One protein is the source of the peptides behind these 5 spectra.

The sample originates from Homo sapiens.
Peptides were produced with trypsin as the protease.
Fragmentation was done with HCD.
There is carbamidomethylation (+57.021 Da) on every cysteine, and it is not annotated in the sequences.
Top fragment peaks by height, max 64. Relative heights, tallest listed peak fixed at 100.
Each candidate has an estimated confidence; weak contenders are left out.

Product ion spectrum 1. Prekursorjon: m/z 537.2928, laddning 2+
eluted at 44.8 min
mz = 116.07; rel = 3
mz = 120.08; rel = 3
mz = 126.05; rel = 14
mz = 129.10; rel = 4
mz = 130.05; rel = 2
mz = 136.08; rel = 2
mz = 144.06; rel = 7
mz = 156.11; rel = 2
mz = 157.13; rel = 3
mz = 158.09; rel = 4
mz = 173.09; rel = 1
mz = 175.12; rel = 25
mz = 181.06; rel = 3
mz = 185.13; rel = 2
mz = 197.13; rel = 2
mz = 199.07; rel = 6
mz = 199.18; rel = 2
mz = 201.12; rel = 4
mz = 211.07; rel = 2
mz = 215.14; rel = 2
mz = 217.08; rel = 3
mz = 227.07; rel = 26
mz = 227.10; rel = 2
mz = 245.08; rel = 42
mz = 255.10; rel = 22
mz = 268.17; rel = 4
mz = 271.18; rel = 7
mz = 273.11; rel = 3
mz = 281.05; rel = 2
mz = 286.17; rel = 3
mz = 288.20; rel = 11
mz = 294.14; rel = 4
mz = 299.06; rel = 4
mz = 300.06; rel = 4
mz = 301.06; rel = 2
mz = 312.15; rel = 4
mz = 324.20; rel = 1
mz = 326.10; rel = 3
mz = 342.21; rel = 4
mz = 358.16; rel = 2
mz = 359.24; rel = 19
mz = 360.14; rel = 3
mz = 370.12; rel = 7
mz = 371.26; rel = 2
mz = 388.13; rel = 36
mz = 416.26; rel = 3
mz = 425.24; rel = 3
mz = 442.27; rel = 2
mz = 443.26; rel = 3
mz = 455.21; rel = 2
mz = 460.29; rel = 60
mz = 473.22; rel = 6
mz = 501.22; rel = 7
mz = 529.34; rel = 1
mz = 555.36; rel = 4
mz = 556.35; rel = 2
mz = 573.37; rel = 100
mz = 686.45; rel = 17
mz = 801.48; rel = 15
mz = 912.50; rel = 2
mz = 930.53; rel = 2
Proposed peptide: [+42.0106]-TEDIITAIR (very high, 99%)
Marked peaks: 573.37 is y5 | 460.29 is y4 | 245.08 is int ED | 388.13 is b3 | 227.07 is int ED-H2O | 175.12 is y1 | 255.10 is b2-H2O | 359.24 is y3 | 686.45 is y6 | 801.48 is y7 | 288.20 is y2 | 370.12 is b3-H2O | 271.18 is y2-NH3 | 501.22 is b4 | 144.06 is b1 | 473.22 is a4 | 268.17 is int ITA-H2O | 555.36 is y5-H2O | 158.09 is y1-NH3 | 342.21 is y3-NH3 | 217.08 is int ED-CO | 116.07 is a1 | 273.11 is b2 | 443.26 is y4-NH3 | 360.14 is a3 | 157.13 is int AI-CO | 286.17 is int ITA | 197.13 is int IT-H2O | 556.35 is y5-NH3 | 930.53 is y8 | 215.14 is int IT | 358.16 is int EDI | 185.13 is int AI | 442.27 is y4-H2O | 173.09 is int TA

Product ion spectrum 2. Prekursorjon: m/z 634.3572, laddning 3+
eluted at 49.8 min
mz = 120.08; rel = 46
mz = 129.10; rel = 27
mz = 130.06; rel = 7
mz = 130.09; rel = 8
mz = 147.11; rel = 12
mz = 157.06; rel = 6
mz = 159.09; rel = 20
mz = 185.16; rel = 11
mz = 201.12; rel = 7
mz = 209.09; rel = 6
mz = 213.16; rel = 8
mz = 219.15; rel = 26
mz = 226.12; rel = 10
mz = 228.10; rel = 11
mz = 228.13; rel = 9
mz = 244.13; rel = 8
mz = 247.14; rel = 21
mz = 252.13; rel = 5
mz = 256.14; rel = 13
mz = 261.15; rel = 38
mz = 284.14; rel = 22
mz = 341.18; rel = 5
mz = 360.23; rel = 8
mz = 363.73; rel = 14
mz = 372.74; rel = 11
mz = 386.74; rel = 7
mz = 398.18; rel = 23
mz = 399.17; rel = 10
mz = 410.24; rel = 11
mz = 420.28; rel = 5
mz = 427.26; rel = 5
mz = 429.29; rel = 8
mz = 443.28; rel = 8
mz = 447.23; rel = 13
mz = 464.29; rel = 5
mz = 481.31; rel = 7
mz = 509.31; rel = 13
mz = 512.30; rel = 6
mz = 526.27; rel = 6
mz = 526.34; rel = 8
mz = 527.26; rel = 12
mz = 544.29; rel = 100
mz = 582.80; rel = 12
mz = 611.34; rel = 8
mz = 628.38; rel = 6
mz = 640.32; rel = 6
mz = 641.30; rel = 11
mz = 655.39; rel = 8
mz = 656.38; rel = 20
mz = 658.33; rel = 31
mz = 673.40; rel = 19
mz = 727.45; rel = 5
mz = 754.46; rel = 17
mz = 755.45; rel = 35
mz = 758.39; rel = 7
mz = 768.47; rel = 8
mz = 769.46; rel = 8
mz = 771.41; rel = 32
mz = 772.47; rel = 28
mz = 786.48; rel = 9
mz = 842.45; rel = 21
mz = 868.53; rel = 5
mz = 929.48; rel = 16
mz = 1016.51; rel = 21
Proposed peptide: QGKIVFVLSSALNPWNK (very high, 99%)
Marked peaks: 544.29 is y4 | 120.08 is Imm-F | 261.15 is y2 | 755.45 is b7-NH3 | 771.41 is y6 | 658.33 is y5 | 772.47 is b7 | 129.10 is y1-H2O | 219.15 is int VF-CO | 398.18 is int NPW | 284.14 is int PW | 1016.51 is y9 | 247.14 is int VF | 842.45 is y7 | 656.38 is b6-NH3 | 159.09 is Imm-W | 673.40 is b6 | 754.46 is b7-H2O | 929.48 is y8 | 256.14 is int PW-CO | 509.31 is b5-NH3 | 447.23 is y3 | 147.11 is y1 | 527.26 is y4-NH3 | 641.30 is y5-NH3 | 410.24 is b4-NH3 | 185.16 is int IV-CO | 228.13 is int LN | 213.16 is int IV | 443.28 is b8++ | 360.23 is int IVF | 655.39 is b6-H2O | 130.09 is y1-NH3 | 244.13 is y2-NH3 | 201.12 is int LS | 386.74 is b7++ | 868.53 is b8-NH3 | 427.26 is b4

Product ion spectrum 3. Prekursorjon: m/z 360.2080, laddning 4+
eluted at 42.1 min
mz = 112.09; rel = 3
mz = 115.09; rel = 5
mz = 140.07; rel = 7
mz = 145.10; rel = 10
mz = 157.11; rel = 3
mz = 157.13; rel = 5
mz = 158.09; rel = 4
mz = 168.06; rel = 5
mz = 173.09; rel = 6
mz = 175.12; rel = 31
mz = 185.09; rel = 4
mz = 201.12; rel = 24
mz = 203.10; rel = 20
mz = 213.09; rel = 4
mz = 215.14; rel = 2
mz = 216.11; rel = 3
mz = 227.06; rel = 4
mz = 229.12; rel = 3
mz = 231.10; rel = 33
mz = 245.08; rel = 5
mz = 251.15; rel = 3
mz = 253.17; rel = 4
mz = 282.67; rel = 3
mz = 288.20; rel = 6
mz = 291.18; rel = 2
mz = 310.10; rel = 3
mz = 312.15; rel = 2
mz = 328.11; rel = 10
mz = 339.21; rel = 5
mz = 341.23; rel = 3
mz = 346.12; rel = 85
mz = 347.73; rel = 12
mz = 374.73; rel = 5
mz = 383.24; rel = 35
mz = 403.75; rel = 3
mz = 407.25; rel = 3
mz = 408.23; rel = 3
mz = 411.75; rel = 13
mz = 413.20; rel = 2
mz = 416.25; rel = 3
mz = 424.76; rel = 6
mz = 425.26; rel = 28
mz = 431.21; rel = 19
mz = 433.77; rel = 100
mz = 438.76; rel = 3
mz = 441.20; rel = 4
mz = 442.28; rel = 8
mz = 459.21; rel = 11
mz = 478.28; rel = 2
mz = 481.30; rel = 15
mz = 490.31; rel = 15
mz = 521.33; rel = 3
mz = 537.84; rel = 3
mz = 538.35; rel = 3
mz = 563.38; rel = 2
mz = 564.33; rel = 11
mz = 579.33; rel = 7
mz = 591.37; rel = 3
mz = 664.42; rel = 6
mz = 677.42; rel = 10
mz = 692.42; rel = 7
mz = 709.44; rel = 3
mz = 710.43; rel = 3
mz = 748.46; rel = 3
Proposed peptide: TEDIITAIRHLR (very high, 99%)
Marked peaks: 433.77 is y7++ | 346.12 is b3 | 383.24 is y6++ | 231.10 is b2 | 175.12 is y1 | 425.26 is y3 | 201.12 is int DI-CO | 203.10 is a2 | 431.21 is a4 | 481.30 is y8-H2O++ | 490.31 is y8++ | 347.73 is y5++ | 459.21 is b4 | 564.33 is y4-NH3 | 328.11 is b3-H2O | 145.10 is int TA-CO | 677.42 is y5-NH3 | 442.28 is int TAIR | 173.09 is int TA | 288.20 is y2 | 424.76 is y7-H2O++ | 374.73 is y6-NH3++ | 245.08 is int ED | 339.21 is y5-NH3++ | 227.06 is int ED-H2O | 441.20 is b4-H2O | 158.09 is y1-NH3 | 213.09 is b2-H2O | 407.25 is y3-H2O | 341.23 is int AIR | 538.35 is y9-H2O++ isotope | 748.46 is y6-NH3 | 112.09 is Imm-R-NH3 | 229.12 is int DI | 537.84 is y9-H2O++ | 157.11 is y1-H2O | 408.23 is y3-NH3 | 282.67 is y4-NH3++ | 251.15 is int HL | 291.18 is y4++ | 478.28 is int AIRH | 215.14 is int IT

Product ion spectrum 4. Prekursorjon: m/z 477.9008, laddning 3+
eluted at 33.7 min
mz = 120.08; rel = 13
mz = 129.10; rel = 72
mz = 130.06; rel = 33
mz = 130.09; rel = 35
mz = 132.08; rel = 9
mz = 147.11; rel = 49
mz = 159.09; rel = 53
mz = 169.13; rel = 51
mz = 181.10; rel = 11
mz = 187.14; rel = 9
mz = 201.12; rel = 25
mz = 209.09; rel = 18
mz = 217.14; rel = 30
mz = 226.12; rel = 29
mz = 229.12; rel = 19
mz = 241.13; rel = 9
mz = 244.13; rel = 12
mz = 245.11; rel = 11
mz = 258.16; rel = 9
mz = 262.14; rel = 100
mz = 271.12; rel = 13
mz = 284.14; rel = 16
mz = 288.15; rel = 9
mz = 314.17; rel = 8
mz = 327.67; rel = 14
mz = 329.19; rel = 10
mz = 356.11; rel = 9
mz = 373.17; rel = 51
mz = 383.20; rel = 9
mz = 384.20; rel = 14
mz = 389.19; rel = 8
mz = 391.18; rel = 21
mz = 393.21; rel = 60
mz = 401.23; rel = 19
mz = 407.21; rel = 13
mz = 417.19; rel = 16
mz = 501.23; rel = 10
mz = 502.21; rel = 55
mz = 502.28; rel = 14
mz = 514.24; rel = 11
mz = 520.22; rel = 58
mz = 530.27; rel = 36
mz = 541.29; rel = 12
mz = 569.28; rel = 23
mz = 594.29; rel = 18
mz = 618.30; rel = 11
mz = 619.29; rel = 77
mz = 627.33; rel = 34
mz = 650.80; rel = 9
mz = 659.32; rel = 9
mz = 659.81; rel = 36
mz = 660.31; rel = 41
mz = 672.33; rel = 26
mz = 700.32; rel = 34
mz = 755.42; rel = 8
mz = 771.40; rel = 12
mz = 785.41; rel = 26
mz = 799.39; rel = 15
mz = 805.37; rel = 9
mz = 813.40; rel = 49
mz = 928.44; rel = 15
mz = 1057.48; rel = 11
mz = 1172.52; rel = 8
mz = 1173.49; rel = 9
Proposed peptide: IMREPWVEQ[+0.9840]DK (very high, 99%)
Marked peaks: 262.14 is y2 | 619.29 is y5 | 129.10 is y1-H2O | 520.22 is y4 | 502.21 is y4-H2O | 159.09 is Imm-W | 373.17 is y3-H2O | 147.11 is y1 | 813.40 is b6 | 660.31 is y10++ isotope | 659.81 is y10++ | 530.27 is b4 | 130.09 is y1-NH3 | 627.33 is b5 | 217.14 is a2 | 785.41 is a6 | 201.12 is int VE-CO | 569.28 is int REPW | 391.18 is y3 | 229.12 is int VE | 401.23 is b3 | 594.29 is y9++ | 417.19 is int MRE | 284.14 is int PW | 502.28 is a4 | 384.20 is b3-NH3 | 407.21 is b6++ | 244.13 is y2-H2O | 514.24 is int MREP | 245.11 is y2-NH3 | 383.20 is int REP | 288.15 is int MR | 805.37 is y6 | 650.80 is y10-H2O++ | 314.17 is b5++

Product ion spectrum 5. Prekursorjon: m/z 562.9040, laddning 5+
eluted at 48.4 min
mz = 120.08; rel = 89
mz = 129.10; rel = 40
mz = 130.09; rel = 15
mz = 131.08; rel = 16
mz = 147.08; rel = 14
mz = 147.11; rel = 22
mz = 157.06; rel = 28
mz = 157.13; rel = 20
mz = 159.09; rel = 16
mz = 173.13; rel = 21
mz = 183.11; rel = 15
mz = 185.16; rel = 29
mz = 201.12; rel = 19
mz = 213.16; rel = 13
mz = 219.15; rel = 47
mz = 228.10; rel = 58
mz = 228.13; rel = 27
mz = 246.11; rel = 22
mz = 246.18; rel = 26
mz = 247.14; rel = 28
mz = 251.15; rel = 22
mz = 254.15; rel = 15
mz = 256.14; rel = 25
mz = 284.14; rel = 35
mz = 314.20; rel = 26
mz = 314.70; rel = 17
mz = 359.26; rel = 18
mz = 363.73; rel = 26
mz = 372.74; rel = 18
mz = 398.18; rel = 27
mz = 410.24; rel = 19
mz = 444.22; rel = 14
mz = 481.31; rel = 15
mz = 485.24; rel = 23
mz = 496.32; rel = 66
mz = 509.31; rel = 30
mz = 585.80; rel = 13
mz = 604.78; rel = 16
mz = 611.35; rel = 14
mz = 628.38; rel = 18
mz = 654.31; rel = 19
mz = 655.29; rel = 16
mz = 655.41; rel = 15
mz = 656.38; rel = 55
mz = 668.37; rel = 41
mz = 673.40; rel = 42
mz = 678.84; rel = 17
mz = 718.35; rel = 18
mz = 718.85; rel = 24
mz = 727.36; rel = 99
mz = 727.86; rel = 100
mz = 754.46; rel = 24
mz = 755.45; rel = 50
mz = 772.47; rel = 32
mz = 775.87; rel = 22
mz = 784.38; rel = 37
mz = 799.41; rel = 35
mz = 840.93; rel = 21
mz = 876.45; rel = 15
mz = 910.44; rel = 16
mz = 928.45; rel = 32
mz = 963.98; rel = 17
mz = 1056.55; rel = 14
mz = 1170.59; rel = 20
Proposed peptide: QGKIVFVLSSALNPWNKEMGDHLVK (very high, 99%)
Marked peaks: 727.86 is y12++ isotope | 727.36 is y12++ | 120.08 is Imm-F | 496.32 is y4 | 228.10 is int SSA-H2O | 656.38 is b6-NH3 | 755.45 is b7-NH3 | 219.15 is int VF-CO | 673.40 is b6 | 668.37 is y6 | 129.10 is y1-H2O | 784.38 is y13++ | 799.41 is y7 | 284.14 is int PW | 928.45 is y8 | 772.47 is b7 | 509.31 is b5-NH3 | 185.16 is int IV-CO | 247.14 is int VF | 228.13 is int LN | 398.18 is int NPW | 246.18 is y2 | 256.14 is int PW-CO | 754.46 is b7-H2O | 718.85 is y12-NH3++ | 485.24 is y12+++ | 147.11 is y1 | 251.15 is int HL | 246.11 is int SSA | 775.87 is y13-NH3++ | 840.93 is y14++ | 173.13 is int LS-CO | 1170.59 is y10 | 201.12 is int LS | 410.24 is b4-NH3 | 718.35 is y12-H2O++ | 359.26 is y3 | 678.84 is y11++ | 910.44 is y8-H2O | 159.09 is Imm-W | 183.11 is int LS-H2O | 130.09 is y1-NH3 | 876.45 is y15++ | 1056.55 is y9 | 611.35 is y5 | 213.16 is int IV | 585.80 is y10++

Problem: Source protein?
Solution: 4-hydroxyphenylpyruvate dioxygenase (HPD, P32754).

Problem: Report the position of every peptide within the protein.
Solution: QGKIVFVLSSALNPWNK (64-80), QGKIVFVLSSALNPWNKEMGDHLVK (64-88), IMREPWVEQDK (117-127), TEDIITAIR (271-279), TEDIITAIRHLR (271-282).

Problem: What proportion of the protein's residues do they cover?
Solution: 12% coverage, from 48 of 393 residues.